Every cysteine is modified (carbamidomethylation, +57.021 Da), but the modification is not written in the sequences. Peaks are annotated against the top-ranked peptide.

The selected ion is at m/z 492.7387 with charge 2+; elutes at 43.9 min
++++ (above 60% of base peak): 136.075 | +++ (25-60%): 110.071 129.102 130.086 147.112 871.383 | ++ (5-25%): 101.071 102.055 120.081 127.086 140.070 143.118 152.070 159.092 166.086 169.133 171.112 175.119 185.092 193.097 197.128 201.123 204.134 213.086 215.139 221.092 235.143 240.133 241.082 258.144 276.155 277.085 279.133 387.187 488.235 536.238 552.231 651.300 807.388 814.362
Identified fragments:
| m/z | ion |
|---|---|
| 147.11 | y1+ +K |
| 276.16 | y2+ +E |
| 552.23 | y4+ +M(ox)E |
| 651.30 | y5+ +V |
| 814.36 | y6+ +Y |
| 871.38 | y7+ +G |
| 171.11 | b2+ +LG |
| 129.10 | y1-H2O+ |
| 130.09 | y1-NH3+ |
| 258.14 | y2-H2O+ |
| 387.19 | y3-H2O+ |
| 488.24 | y4-CH4SO+ |
| 807.39 | y7-CH4SO+ |
| 143.12 | a2+ |
| 193.10 | int(GY-CO) |
| 221.09 | int(GY) |
| 277.09 | int(M(ox)E) |
| 102.06 | imm E |
| 136.08 | imm Y |
Best match: LGYVM(ox)EEK
Certainty: confident, 99%
Mods: oxidation on M5
Calculated mass: 983.4634 Da
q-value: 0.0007
Observed mass: 983.463 Da
Order not shown by the fragments: M5-E6

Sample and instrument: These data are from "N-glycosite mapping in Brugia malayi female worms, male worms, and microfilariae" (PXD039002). In terms of species, the sample is from Brugia malayi. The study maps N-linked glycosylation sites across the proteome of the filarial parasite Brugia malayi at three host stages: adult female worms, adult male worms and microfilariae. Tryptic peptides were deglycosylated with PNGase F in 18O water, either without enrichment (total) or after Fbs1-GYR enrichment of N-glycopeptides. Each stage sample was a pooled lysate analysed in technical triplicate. Experimental condition: material: microfilariae; time: microfilariae; treatment: PNGase F deglycosylation in 18O water; extract: total tryptic peptides (no enrichment). Digestion: trypsin. Acquisition: HCD on Q Exactive.